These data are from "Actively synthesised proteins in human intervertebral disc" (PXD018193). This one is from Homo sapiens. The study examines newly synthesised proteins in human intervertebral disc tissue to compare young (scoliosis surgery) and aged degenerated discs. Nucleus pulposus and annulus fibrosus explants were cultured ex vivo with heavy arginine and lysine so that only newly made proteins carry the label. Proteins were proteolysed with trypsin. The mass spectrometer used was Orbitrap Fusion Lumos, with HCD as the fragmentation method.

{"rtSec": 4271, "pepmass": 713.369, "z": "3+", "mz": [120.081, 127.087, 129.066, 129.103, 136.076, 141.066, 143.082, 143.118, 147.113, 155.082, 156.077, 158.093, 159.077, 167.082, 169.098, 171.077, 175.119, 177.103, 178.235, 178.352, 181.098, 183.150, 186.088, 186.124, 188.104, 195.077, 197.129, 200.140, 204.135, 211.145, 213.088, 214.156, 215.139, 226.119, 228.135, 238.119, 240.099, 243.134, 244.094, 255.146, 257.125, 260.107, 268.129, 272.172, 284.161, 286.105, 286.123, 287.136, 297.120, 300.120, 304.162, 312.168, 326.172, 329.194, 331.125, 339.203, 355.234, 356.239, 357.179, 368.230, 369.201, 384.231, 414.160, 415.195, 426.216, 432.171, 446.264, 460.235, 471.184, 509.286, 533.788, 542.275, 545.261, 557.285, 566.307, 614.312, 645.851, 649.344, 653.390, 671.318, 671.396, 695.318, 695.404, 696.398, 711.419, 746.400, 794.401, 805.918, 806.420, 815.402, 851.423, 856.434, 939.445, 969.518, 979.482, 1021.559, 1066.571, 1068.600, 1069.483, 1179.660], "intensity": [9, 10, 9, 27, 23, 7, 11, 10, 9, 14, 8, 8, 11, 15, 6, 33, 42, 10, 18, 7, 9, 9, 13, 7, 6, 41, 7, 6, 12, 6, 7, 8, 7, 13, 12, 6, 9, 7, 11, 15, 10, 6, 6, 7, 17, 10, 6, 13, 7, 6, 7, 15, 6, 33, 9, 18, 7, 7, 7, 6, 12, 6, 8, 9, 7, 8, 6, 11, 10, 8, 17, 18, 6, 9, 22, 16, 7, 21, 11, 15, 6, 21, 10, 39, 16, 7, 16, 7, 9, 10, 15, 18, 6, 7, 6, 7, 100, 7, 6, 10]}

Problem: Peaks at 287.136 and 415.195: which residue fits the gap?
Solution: The gap is 128.059, which matches glutamine (Q), residue mass 128.059.

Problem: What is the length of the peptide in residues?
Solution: It has 18 residues.

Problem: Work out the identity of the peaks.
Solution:
120.081  imm F
136.076  imm Y
141.066  b2-H2O
158.093  y1-NH3
159.077  b2
175.119  y1
287.136  b3
331.125  int(SDQ)
339.203  int(QLP)
357.179  int(DQL)
415.195  b4
432.171  int(TSDQ)
533.788  y8++
542.275  y4
645.851  y10-NH3++
671.318  y5
805.918  y13++
806.420  y13++ 13C
856.434  y6
969.518  y7
1066.571  y8
1179.660  y9

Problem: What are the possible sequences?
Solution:
  TGQQLTSDQLPIK[+57.0215]EGYFR (90%)

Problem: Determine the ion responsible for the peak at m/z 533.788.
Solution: The peak at m/z 533.788 is assigned to y8++, which represents the last 8 residues (PIKEGYFR), charge 2+.

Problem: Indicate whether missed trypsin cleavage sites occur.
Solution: Zero missed sites.